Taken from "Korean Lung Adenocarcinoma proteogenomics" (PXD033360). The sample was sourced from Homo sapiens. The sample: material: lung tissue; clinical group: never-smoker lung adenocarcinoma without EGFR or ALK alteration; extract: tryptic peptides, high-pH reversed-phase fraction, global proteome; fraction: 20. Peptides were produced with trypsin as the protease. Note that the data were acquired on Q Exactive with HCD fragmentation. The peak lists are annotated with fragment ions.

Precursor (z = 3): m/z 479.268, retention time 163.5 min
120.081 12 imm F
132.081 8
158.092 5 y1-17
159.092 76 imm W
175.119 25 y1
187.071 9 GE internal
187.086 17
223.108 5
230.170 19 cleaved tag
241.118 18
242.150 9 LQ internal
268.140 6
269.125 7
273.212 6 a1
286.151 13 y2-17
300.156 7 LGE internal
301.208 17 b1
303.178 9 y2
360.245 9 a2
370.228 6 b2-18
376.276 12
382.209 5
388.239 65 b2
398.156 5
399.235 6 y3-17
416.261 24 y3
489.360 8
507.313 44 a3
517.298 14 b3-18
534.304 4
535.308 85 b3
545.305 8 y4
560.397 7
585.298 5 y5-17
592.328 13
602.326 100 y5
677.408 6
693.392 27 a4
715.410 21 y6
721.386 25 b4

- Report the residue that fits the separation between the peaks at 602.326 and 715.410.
  Here the gap is 113.084, a match for leucine or isoleucine (L/I) with its residue mass of 113.084.

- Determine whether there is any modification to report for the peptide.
  Yes, specifically a TMT 6/10/11-plex tag on the N-terminus.

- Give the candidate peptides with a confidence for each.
  [+229.1629]-ASFWLGELQR
Reliability: 99%

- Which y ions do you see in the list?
  y1, y2, y3, y4, y5 and y6.

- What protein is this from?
  Transportin-3 (TNPO3, Q9Y5L0), residues 30 to 39.

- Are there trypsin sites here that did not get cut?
  It has none.